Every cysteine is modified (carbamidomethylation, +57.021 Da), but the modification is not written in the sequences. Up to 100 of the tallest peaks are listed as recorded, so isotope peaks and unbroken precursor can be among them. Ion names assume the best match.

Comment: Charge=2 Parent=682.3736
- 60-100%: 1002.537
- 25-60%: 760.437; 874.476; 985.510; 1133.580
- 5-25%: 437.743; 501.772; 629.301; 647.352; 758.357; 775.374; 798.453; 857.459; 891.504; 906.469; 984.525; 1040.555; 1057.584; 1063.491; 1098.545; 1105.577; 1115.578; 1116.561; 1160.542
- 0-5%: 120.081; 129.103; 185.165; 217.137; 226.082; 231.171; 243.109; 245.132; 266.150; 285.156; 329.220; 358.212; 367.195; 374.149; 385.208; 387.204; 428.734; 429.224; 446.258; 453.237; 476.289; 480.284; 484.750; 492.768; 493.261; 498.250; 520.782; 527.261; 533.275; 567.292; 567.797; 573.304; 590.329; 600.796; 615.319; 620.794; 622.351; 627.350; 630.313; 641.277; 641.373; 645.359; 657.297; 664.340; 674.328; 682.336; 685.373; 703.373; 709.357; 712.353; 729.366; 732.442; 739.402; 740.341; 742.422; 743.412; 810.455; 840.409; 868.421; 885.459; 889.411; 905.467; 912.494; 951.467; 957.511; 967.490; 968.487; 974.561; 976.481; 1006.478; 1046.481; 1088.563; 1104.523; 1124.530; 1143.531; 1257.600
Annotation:
120.08 immonium F
217.14 MI-CO internal
231.17 y2
243.11 NQ internal
245.13 MI internal
285.16 NGL internal
329.22 b3
374.15 NQM internal
428.73 b8-H2O 2+
437.74 b8 2+
476.29 b4
492.77 b9-H2O 2+
493.26 b9-NH3 2+
501.77 b9 2+
567.29 b10 2+
573.30 b5-NH3
590.33 b5
615.32 b11-NH3 2+
647.35 b6
732.44 a7
742.42 b7-H2O
743.41 b7-NH3
760.44 b7
857.46 b8-NH3
874.48 b8
984.53 b9-H2O
985.51 b9-NH3
1002.54 b9
1105.58 a10
1115.58 b10-H2O
1116.56 b10-NH3
1133.58 b10
Leading candidate: KVTFNGLNQMIV
Confidence: 99%
Lower-ranked matches: none found
Modifications: none
Formula: C61H102N16O17S
Mass error: -0.2 ppm
Bond coverage: 8 of 11
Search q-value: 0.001
Protein: Decorin (DCN, P07585)
Location: 167-178
Species: Homo sapiens
Observed mass: 1362.733 Da
Peptide ends: one end was not made by the enzyme

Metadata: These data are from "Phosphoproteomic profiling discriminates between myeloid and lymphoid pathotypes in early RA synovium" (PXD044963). The sample under study is from Homo sapiens. Sample details: material: synovial tissue biopsy; clinical group: rheumatoid arthritis, myeloid pathotype; treatment: none (treatment-naive); extract: total proteome. Protein digestion was performed with trypsin. The measurements were made on Q Exactive.